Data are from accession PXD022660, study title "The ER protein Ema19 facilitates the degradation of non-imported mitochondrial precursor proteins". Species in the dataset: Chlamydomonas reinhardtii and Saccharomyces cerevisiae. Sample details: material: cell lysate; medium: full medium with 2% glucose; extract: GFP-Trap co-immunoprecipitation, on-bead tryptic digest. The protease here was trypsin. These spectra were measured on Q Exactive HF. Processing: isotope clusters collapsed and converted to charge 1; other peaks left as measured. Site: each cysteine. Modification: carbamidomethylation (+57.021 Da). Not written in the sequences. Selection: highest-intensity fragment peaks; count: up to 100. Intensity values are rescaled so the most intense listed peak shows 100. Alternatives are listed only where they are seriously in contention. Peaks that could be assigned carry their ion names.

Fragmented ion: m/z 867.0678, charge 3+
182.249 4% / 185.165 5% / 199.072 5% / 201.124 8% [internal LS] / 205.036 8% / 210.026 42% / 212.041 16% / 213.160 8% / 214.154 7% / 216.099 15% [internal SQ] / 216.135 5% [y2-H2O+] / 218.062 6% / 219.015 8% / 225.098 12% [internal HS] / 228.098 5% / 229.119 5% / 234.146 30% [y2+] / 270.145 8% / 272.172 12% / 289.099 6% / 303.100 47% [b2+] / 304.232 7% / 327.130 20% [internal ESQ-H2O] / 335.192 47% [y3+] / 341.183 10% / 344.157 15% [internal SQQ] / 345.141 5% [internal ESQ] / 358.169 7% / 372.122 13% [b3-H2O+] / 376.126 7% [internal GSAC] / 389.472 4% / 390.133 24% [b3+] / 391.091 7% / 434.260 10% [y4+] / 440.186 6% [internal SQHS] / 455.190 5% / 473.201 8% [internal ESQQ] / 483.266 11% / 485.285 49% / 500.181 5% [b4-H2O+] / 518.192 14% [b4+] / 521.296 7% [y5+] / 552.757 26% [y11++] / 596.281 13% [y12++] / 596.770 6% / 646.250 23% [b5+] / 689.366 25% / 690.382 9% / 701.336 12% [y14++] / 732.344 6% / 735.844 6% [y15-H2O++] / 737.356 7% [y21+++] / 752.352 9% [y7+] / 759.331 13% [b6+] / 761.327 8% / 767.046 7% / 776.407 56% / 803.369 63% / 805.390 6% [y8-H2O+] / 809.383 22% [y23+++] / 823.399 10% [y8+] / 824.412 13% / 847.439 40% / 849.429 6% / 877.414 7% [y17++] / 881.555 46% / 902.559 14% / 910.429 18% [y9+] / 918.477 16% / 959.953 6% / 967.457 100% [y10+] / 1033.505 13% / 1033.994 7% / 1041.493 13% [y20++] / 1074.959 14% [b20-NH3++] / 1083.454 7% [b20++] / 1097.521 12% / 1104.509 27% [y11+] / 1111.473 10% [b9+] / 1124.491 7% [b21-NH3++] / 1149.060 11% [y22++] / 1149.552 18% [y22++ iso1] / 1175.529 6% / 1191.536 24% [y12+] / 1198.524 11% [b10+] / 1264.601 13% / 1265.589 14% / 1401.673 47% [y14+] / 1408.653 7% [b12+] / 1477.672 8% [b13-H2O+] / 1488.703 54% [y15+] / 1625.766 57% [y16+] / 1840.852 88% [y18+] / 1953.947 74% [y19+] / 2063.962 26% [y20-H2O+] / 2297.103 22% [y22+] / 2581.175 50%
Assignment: (+42.01)-MESQQLSQHSPISHGSACASVTSK (prob. 99%)
Calculated monoisotopic mass: 2598.1803 Da
Cleavages seen: 20 of 23
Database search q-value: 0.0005
Precursor neutral mass: 2598.182 Da